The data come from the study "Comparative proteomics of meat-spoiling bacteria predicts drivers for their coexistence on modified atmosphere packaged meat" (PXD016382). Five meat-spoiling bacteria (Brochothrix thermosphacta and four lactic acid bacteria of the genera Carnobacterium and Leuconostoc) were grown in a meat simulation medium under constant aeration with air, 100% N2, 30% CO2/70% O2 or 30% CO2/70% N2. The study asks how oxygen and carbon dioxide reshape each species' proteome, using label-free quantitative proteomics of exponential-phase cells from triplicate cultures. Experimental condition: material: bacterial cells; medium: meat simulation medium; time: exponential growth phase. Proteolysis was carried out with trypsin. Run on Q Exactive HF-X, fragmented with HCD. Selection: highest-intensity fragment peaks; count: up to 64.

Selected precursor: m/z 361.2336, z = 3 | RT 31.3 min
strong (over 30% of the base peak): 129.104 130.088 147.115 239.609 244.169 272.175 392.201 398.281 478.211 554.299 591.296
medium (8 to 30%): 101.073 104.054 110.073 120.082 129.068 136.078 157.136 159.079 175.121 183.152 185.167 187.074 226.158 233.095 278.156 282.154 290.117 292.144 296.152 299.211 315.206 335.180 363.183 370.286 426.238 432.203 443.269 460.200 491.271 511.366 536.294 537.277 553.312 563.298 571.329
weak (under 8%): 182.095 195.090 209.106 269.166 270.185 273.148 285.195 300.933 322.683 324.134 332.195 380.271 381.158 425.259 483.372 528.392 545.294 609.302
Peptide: KGLVIQQAPK - firm, 99%
Elemental formula: C49H88N14O13 | Precursor error: +12.4 ppm | Intensity explained: 42% | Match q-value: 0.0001 | Observed mass: 1080.679 Da | Residues the ladder does not order: K1-L3
Peak assignments: 147.115 -> y1 | 244.169 -> y2 | 315.206 -> y3 | 443.269 -> y4 | 571.329 -> y5 | 299.211 -> b3 | 398.281 -> b4 | 511.366 -> b5 | 129.104 -> y1-H2O | 130.088 -> y1-NH3 | 226.158 -> y2-H2O | 425.259 -> y4-H2O | 426.238 -> y4-NH3 | 554.299 -> y5-NH3 | 380.271 -> b4-H2O | 370.286 -> a4 | 483.372 -> a5 | 270.185 -> int. GLV | 101.073 -> imm(Q)